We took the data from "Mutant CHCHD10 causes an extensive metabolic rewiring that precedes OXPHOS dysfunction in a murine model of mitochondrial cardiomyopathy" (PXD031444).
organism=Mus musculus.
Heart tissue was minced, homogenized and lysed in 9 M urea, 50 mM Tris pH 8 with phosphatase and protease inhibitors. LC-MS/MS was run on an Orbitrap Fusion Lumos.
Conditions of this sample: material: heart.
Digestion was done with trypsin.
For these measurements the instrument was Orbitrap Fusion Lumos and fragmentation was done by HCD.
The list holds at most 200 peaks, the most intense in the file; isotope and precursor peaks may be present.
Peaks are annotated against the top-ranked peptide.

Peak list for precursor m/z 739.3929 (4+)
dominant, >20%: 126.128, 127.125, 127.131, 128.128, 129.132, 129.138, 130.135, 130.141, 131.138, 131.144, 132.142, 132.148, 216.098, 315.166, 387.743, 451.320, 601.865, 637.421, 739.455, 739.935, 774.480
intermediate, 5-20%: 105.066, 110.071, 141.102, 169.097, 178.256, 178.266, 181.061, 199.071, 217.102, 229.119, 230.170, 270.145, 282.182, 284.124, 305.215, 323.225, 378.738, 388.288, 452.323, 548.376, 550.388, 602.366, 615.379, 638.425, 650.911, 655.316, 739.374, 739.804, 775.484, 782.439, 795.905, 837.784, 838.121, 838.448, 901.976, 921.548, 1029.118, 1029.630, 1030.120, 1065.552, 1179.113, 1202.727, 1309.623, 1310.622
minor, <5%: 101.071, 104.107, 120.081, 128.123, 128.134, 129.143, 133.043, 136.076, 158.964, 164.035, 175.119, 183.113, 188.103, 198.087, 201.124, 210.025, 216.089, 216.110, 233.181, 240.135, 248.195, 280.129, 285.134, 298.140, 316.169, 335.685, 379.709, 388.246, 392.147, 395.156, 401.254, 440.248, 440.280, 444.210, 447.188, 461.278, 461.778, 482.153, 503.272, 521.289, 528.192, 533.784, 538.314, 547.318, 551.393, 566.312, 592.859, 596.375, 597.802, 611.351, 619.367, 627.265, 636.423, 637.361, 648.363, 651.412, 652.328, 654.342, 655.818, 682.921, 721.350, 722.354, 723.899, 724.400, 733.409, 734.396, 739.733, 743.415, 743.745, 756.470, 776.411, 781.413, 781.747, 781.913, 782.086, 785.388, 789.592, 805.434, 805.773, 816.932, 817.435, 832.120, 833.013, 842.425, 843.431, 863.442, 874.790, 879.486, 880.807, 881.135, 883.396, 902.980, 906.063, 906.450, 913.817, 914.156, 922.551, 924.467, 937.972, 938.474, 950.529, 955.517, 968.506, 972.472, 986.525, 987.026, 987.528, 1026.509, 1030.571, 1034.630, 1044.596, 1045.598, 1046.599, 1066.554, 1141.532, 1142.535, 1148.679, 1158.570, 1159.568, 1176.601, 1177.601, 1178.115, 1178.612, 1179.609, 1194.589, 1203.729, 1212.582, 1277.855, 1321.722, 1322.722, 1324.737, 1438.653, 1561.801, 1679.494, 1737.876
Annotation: y1 (451.320) | y2 (550.388) | y3 (637.421) | y4 (774.480) | y4 2+ (387.743) | y5 (921.548) | y5 2+ (461.278) | y6 (1034.630) | y8 (1202.727) | y8 2+ (601.865) | y10 2+ (723.899) | y11 2+ (781.413) | y12 2+ (816.932) | y14 3+ (743.415) | y16 3+ (805.434) | y17 3+ (837.784) | y18 3+ (880.807) | y19 3+ (913.817) | b2 (216.098) | b3 (315.166) | b4 (444.210) | b18 2+ (1159.568) | y4-H2O (756.470) | y4-H2O 2+ (378.738) | y8-H2O 2+ (592.859) | b2-H2O (198.087) | b2-NH3 (199.071) | b3-NH3 (298.140) | a2 (188.103) | internal PA-CO (141.102) | internal PA (169.097) | internal VE-CO (201.124) | internal VE (229.119) | internal PAL (282.182) | internal PAD (284.124) | internal FH (285.134) | internal PADY (447.188) | internal PALFH (566.312) | internal YK(+304.21) (596.375) | internal ADYK(+304.21) (782.439) | internal PADYK(+304.21) (879.486) | internal PADYK(+304.21)A (950.529) | immonium Q (101.071) | immonium H (110.071) | immonium F (120.081) | immonium Y (136.076) | intact tag (305.215) | tag reporter (126.128) | tag reporter (127.125) | tag reporter (127.131) | tag reporter (128.123) | tag reporter (128.128) | tag reporter (128.134) | tag reporter (129.132) | tag reporter (129.138) | tag reporter (129.143) | tag reporter (130.135) | tag reporter (130.141) | tag reporter (131.138) | tag reporter (131.144) | tag reporter (132.142) | tag reporter (132.148) | b2 isotope (217.102) | b3 isotope (316.169) | y4 2+ isotope (388.246) | y1 isotope (452.323) | y5 2+ isotope (461.778) | y2 isotope (551.393) | y8 2+ isotope (602.366) | y3 isotope (638.425) | y10 2+ isotope (724.400) | y14 3+ isotope (743.745) | y4 isotope (775.484) | y11 2+ isotope (781.913) | y16 3+ isotope (805.773) | y12 2+ isotope (817.435) | y17 3+ isotope (838.121) | y18 3+ isotope (881.135) | y19 3+ isotope (914.156) | y5 isotope (922.551) | y8 isotope (1203.729)
Possible identities:
1) SQVEPADYK(+304.21)ADEDPALFHSVK(+304.21) (99%)
Chemical formula: C120[13C]14H206N28[15N]4O42 | Matched intensity: 66% | Neutral mass: 2953.542 Da | Order not fixed by the main ion series: S1-Q2, A6-D7, Y8-K9, E12-D13, P14-A15